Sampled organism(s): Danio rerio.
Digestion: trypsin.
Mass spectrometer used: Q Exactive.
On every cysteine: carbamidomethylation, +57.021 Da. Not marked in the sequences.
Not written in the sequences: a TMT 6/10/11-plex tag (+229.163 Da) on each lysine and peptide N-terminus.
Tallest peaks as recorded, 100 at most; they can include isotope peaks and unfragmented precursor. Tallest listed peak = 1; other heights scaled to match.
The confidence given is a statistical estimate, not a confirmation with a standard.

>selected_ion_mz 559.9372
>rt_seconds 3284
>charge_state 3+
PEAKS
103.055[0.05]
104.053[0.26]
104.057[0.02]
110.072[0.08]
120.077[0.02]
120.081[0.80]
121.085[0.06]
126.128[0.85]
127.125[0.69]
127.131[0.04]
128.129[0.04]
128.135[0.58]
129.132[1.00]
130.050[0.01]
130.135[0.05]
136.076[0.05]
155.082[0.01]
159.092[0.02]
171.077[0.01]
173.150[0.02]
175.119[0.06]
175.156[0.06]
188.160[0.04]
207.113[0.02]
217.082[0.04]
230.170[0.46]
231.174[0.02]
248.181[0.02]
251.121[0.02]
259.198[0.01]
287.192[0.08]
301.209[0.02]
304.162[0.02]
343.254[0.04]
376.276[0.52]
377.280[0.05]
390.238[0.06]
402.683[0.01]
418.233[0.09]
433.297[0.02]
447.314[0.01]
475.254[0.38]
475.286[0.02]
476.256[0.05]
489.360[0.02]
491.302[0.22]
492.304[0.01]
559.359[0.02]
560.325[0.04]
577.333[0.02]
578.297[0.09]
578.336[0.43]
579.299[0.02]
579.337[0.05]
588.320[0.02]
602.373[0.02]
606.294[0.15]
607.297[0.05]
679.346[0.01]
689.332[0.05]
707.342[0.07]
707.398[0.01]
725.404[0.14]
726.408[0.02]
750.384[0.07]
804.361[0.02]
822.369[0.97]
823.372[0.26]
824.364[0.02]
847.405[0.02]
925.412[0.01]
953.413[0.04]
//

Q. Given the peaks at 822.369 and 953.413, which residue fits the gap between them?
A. Gap 131.044: methionine (M), residue mass 131.040.

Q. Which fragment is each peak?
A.
376.276 y1 +K
491.302 y2 +D
578.336 y3 +S
725.404 y4 +F
287.192 b1 +G
418.233 b2 +M
475.254 b3 +G
606.294 b4 +M
707.342 b5 +T
822.369 b6 +D
953.413 b7 +M
560.325 y3-H2O
707.398 y4-H2O
689.332 b5-H2O
804.361 b6-H2O
259.198 a1
390.238 a2
578.297 a4
679.346 a5
925.412 a7
217.082 internal TD
104.053 immonium M
120.081 immonium F
230.170 intact tag
126.128 tag reporter
127.125 tag reporter
127.131 tag reporter
128.129 tag reporter
128.135 tag reporter
129.132 tag reporter
130.135 tag reporter
121.085 immonium F 13C
231.174 intact tag 13C
377.280 y1 13C
476.256 b3 13C
492.304 y2 13C
579.299 a4 13C
579.337 y3 13C
607.297 b4 13C
726.408 y4 13C
823.372 b6 13C

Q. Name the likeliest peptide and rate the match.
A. GMGMTDMFSDK
P(correct): 0.99